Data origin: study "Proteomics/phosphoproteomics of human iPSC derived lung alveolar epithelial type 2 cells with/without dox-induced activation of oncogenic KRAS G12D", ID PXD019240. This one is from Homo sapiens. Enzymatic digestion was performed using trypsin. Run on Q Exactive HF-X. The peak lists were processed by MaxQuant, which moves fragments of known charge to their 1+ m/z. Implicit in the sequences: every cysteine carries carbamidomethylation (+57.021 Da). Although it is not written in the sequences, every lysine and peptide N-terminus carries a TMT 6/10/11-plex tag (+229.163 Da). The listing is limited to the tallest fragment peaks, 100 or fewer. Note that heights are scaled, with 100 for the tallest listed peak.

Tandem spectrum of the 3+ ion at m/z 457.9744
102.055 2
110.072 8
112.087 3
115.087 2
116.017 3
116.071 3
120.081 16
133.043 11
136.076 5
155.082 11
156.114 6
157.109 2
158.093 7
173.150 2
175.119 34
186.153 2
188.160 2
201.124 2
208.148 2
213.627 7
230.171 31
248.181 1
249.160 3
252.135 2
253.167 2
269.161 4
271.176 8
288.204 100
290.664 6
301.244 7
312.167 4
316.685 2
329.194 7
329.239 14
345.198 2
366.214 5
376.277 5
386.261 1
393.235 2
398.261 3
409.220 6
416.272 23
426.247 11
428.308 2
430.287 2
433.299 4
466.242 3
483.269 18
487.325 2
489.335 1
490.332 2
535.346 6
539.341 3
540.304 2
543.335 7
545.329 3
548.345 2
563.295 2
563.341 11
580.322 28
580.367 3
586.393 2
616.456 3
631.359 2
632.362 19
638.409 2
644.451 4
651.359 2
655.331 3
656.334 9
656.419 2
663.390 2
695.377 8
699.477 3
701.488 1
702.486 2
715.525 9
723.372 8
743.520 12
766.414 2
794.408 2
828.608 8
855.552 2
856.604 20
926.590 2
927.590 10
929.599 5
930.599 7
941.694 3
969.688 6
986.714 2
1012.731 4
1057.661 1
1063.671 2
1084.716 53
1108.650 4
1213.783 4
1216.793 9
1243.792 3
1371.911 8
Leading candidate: GKVLIDIR (prob. 98%)
Modified residues: only the fixed ones
Precursor error: -0.1 ppm
Explained intensity: 43%
Backbone bonds with an ion: 6 of 7
Protein match: Activated RNA polymerase II transcriptional coactivator p15 (SUB1, P53999)
Protein positions: 79-86
Organism: Homo sapiens
Annotation:
imm(R-NH3): 112.087
y1-H2O: 157.109
y1-NH3: 158.093
y1: 175.119
intact tag: 230.171
y2-NH3: 271.176
y2: 288.204
a2: 616.456
b2: 644.451
a3: 715.525
b3: 743.520
a4: 828.608
b4: 856.604
a5: 941.694
b5: 969.688
b6: 1084.716
p: 1371.911